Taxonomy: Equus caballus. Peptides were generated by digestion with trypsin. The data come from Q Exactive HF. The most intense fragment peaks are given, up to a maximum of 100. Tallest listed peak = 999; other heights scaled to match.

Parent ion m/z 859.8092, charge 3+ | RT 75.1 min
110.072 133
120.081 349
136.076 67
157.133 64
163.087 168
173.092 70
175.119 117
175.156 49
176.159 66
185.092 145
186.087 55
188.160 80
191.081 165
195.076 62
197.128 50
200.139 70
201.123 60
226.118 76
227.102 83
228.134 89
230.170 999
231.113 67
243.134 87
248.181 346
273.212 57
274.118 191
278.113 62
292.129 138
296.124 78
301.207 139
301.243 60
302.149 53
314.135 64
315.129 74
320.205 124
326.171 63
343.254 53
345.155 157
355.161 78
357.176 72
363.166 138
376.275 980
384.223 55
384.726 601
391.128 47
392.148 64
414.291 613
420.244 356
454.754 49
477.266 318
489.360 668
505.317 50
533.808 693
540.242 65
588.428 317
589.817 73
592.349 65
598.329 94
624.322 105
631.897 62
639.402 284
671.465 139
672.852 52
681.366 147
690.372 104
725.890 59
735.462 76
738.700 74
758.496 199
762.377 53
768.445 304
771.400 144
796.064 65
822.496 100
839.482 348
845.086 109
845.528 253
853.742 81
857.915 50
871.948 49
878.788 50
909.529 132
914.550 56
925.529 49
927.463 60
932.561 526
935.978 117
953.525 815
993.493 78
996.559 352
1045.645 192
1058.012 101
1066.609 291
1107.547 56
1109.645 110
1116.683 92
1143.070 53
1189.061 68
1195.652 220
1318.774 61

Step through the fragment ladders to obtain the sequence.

Converting the precursor at m/z 859.8092 (3+) to neutral mass gives 2576.406 Da.

Take water plus a proton (19.018) as the start and read the y series from the C-terminus:
y1 376.275: +357.257 = K(+229.16)
y2 489.360: +113.085 = L/I
y3 588.428: +99.068 = V
y4 735.462: +147.034 = M(+15.99)
y5 822.496: +87.034 = S
y6 909.529: +87.033 = S
y7 996.559: +87.030 = S
y8 1109.645: +113.086 = L/I
From: last y ion; to: whole peptide (MH+); difference: 1467.77 = a stretch that the mass alone does not identify

The b series goes from the N-terminus, and its starting value is a proton (1.007):
b1 301.207: +300.200 = A with the terminal +229.16
b2 414.291: +113.084 = L/I
b4 639.402: +225.111 = a mass that would fit P + Q
b5 768.445: +129.043 = E
b6 839.482: +71.037 = A
b7 953.525: +114.043 = N
b8 1066.609: +113.084 = L/I
b9 1195.652: +129.043 = E

From b 1195.652, y 1109.645 and the neutral mass: 273.12 = a mass that would fit S + W

Together the steps give [TMT6plex]-AL(225.111 Da)EANLE(273.12 Da)LSSSM[Oxidation]VLK[TMT6plex], with each open stretch written as its mass. L is written for L/I.

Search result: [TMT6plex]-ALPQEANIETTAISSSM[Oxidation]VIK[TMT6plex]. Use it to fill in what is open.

PQ accounts for the 225.111 gap (calc. 225.111).
TTA accounts for the 273.12 gap (calc. 273.132).
Total: 2576.414 Da calculated, 2576.406 Da from the precursor.

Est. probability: 99%
Fragment annotation: 230.170 is cleaved tag, 273.212 is a1, 301.207 is b1, 315.129 is internal EAN, 355.161 is internal PQE, 357.176 is internal NIE, 376.275 is y1, 414.291 is b2, 489.360 is y2, 540.242 is internal PQEAN, 588.428 is y3, 639.402 is b4, 671.465 is y4-CH4SO, 735.462 is y4, 758.496 is y5-CH4SO, 768.445 is b5, 822.496 is y5, 839.482 is b6, 845.528 is y6-CH4SO, 909.529 is y6, 925.529 is a7, 932.561 is y7-CH4SO, 953.525 is b7, 996.559 is y7, 1045.645 is y8-CH4SO, 1066.609 is b8, 1109.645 is y8, 1116.683 is y9-CH4SO, 1195.652 is b9, 1318.774 is y11-CH4SO